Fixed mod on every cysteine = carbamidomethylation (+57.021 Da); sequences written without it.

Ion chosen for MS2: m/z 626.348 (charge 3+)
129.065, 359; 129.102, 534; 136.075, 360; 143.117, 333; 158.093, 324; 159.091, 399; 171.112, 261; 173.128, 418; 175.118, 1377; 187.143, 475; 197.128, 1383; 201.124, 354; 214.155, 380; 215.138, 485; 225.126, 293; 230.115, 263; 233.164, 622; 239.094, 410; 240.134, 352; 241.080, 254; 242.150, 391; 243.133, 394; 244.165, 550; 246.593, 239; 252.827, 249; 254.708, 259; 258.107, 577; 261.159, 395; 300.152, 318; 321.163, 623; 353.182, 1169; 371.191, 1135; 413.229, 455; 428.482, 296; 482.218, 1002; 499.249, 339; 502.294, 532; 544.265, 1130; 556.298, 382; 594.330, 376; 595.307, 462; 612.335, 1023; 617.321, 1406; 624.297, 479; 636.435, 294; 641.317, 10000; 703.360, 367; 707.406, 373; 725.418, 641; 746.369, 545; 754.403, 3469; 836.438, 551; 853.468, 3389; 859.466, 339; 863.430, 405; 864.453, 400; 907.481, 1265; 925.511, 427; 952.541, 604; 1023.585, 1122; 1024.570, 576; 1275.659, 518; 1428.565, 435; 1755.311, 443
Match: QIQELIEAVVLPMTHR 99%
Molecular formula: C83H141N23O24S; Monoisotopic mass: 1876.0241 Da; Share of listed intensity explained: 71%; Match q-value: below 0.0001; Neutral mass: 1876.022 Da
Identified fragments:
internal-AV-CO	143.12
y1-NH3	158.09
internal-AV	171.11
y1	175.12
a2	214.16
internal-EL-CO	215.14
b2-NH3	225.13
internal-QE-CO	230.12
b2	242.15
internal-EL	243.13
internal-QE	258.11
y5 2+	321.16
b3-NH3	353.18
internal-IQE	371.19
y3	413.23
b4-NH3	482.22
b4	499.25
y4	544.27
b5-H2O	594.33
b5-NH3	595.31
b5	612.34
y5-NH3	624.30
y5	641.32
b6-H2O	707.41
b6	725.42
y6	754.40
b7-H2O	836.44
y7	853.47
b8-H2O	907.48
b8	925.51
y8	952.54
y9	1023.59
b9	1024.57

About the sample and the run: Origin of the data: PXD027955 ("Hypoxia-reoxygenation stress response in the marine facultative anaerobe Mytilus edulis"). Origin (species): Mytilus edulis. Sample details: material: digestive gland mitochondria; extract: phosphoprotein enrichment; treatment: hypoxia-reoxygenation (10 min anoxia, 15 min reoxygenation). The protein sample was treated with trypsin for digestion. Acquisition instrument: Q Exactive.